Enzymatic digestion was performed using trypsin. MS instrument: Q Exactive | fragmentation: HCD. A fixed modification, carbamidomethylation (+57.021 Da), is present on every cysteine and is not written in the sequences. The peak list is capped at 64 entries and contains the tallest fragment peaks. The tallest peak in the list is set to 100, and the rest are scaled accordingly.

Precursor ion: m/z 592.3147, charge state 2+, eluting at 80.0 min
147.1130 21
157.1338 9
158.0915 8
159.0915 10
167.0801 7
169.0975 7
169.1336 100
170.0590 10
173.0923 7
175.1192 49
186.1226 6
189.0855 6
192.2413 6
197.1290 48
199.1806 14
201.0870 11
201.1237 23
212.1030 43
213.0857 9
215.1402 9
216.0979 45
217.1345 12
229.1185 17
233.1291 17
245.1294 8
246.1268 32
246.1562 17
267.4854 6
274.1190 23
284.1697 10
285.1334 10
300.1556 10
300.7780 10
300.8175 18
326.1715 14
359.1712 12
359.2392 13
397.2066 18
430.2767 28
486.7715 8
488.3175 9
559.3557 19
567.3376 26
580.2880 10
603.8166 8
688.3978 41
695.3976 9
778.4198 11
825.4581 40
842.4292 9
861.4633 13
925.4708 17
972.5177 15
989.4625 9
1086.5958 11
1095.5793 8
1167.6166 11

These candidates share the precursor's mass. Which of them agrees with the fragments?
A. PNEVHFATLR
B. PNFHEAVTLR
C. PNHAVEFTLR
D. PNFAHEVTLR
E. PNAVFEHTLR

B, which is PNFHEAVTLR. Compare the matched b and y ions: 4 for A, 9 for B, 4 for C, 7 for D and 4 for E.

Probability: 99%
Annotation: y1-NH3+ at 158.09, y1+ at 175.12, b2+ at 212.10, EAV internal at 300.16, b3+ at 359.17, y8++ at 486.77, y4+ at 488.32, y5+ at 559.36, y6+ at 688.40, y7+ at 825.46, y8+ at 972.52